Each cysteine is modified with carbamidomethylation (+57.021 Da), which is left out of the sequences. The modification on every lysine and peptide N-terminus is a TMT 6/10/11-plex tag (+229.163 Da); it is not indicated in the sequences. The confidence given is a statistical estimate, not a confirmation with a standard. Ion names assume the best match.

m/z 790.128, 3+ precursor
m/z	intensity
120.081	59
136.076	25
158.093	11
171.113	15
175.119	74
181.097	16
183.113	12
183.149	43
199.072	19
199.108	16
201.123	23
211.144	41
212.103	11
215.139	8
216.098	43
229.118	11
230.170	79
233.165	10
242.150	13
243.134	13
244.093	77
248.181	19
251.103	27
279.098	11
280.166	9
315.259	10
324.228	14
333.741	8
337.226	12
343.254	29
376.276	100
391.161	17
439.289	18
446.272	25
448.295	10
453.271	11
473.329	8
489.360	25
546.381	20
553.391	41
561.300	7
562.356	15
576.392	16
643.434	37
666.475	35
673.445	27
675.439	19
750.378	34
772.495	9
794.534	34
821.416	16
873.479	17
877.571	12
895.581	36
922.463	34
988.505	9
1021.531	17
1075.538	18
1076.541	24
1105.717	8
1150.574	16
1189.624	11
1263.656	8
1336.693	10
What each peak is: y1 +R 175.12; y6 750.38; y7 +A 821.42; y8 +T 922.46; y9 +V 1021.53; y10 +E 1150.57; y11 +L 1263.66; b1 +L 343.25; b3 +PL 553.39; b4 +L 666.48; b5 +Q 794.53; b6 +T 895.58; b8 +PL 1105.72; y1-17 158.09; b6-18 877.57; a1 315.26; int(PLL) 324.23; int(PLLE) 453.27; Y immonium 136.08; intact tag 230.17
Putative peptide: LPLLQTPLLEVTAPTVYDR
Certainty: almost certain
Alternatives: nothing close
Modifications: only the fixed ones | Elemental formula: C107[13C]4H183N24[15N]O31 | Monoisotopic mass: 2367.3616 Da | Explained intensity: 36% | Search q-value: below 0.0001

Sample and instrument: Species: Synechococcus elongatus PCC 7942 = FACHB-805. Proteomic analysis of a Synechococcus elongatus PCC 7942 strain engineered for inducible sucrose secretion, to see how sucrose export changes the proteome. Samples were TMT-labelled and pooled, so the single run holds several conditions mixed together. Conditions of this sample: strain: PCC 7942. Digest: trypsin. Run on Q Exactive HF.